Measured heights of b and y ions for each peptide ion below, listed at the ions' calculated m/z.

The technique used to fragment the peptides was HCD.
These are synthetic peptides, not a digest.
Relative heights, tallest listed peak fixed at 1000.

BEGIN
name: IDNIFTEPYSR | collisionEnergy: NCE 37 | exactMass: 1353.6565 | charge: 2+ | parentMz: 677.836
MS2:
175.119 / 113 (y1)
229.118 / 362 (b2)
262.151 / 42 (y2)
343.161 / 591 (b3)
425.214 / 17 (y3)
456.245 / 32 (b4)
522.267 / 744 (y4)
603.314 / 4 (b5)
651.310 / 143 (y5)
752.357 / 506 (y6)
899.426 / 1000 (y7)
1012.510 / 121 (y8)
1126.553 / 93 (y9)
1241.580 / 93 (y10)
END

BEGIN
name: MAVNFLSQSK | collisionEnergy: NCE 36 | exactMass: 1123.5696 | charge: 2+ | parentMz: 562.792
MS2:
147.113 / 57 (y1)
203.085 / 1000 (b2)
234.145 / 225 (y2)
302.153 / 140 (b3)
362.203 / 147 (y3)
449.235 / 686 (y4)
562.320 / 433 (y5)
709.388 / 372 (y6)
823.431 / 543 (y7)
922.499 / 286 (y8)
993.536 / 151 (y9)
END

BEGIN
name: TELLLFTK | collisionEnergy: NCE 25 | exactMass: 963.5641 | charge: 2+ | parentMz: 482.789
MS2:
147.113 / 47 (y1)
231.098 / 767 (b2)
248.160 / 52 (y2)
344.182 / 167 (b3)
367.744 / 28 (y6^2+)
395.229 / 140 (y3)
457.266 / 54 (b4)
508.313 / 217 (y4)
621.397 / 340 (y5)
734.481 / 1000 (y6)
863.524 / 97 (y7)
END